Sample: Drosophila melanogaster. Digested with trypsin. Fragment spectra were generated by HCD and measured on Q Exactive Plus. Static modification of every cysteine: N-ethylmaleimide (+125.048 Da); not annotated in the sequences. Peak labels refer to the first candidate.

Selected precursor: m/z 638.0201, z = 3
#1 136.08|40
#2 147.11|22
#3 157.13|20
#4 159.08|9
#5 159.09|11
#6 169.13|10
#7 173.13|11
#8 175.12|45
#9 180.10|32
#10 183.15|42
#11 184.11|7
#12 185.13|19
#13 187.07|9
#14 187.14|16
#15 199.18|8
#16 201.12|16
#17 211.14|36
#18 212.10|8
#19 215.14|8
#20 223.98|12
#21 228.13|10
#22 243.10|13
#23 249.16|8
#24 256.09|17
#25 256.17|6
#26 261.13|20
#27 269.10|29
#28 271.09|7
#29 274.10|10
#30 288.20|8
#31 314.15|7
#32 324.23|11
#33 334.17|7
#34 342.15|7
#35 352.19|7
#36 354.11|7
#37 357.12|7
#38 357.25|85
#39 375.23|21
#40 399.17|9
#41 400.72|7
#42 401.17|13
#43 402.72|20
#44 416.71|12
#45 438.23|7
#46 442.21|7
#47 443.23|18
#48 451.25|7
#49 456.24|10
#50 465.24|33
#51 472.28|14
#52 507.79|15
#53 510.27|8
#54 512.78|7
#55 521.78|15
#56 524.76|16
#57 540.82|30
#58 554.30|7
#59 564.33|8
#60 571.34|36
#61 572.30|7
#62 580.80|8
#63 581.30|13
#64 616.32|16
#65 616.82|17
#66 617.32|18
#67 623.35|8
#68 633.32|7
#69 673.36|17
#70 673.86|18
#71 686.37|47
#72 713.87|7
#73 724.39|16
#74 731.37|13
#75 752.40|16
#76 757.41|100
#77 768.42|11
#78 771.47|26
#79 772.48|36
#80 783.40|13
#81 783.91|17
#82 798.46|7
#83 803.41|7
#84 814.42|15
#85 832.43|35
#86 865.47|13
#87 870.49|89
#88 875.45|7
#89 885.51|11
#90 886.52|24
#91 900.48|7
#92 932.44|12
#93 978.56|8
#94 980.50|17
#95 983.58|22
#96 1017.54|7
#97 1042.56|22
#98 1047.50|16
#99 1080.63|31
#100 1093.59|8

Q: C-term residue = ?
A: Lysine, symbol K.

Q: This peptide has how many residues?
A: Its length is 18 residues.

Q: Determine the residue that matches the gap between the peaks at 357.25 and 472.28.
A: The gap comes to 115.03. The residue that fits is aspartate (D), residue mass 115.03.

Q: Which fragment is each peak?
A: 147.11 -> y1 | 357.25 -> y3 | 472.28 -> y4 | 571.34 -> y5 | 686.37 -> y6 | 757.41 -> y7 | 870.49 -> y8 | 983.58 -> y9 | 1080.63 -> y10 | 540.82 -> y10^2 | 261.13 -> b2 | 731.37 -> b7 | 832.43 -> b8 | 416.71 -> b8^2 | 465.24 -> b9^2 | 1042.56 -> b10 | 521.78 -> b10^2 | 768.42 -> b8-CH4SO | 814.42 -> b8-H2O | 865.47 -> b9-CH4SO | 456.24 -> b9-H2O^2 | 978.56 -> b10-CH4SO | 512.78 -> b10-H2O^2 | 324.23 -> internal PLL | 401.17 -> internal ADVD

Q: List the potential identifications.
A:
1) LM[+15.9949]GDKAVTPLLADVDPLK [very high, 99%]

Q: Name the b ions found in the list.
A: b2, b7, b8, b9 and b10.

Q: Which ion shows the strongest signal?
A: At m/z 757.41: y7, corresponding to the last 7 residues (ADVDPLK), charge 1+.

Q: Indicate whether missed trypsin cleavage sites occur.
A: n = 1; after K5.

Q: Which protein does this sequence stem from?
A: Protein mini spindles (msps, Q9VEZ3), residues 469 to 486 (not unique: other genes encoding it, 1).